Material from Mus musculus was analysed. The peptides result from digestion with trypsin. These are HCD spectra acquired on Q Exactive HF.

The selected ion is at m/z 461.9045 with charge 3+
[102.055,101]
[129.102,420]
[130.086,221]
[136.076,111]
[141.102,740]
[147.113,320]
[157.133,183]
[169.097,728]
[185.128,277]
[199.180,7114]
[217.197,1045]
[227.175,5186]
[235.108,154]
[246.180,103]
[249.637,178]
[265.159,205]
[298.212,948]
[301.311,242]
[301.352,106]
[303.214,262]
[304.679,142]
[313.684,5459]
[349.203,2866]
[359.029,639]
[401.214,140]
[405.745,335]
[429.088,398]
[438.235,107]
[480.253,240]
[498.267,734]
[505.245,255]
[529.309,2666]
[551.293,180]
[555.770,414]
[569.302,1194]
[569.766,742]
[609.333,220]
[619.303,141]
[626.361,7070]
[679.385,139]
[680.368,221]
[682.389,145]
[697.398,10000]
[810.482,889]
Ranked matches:
1. SIGEIEEPPGEVK (65%)
2. RRFQYEEEVK (5%)
Peaks accounted for (best match): 147.11 -> y1 | 246.18 -> y2 | 626.36 -> y6 | 313.68 -> y6(2+) | 129.10 -> y1-H2O | 130.09 -> y1-NH3 | 609.33 -> y6-NH3 | 304.68 -> y6-H2O(2+) | 102.06 -> imm E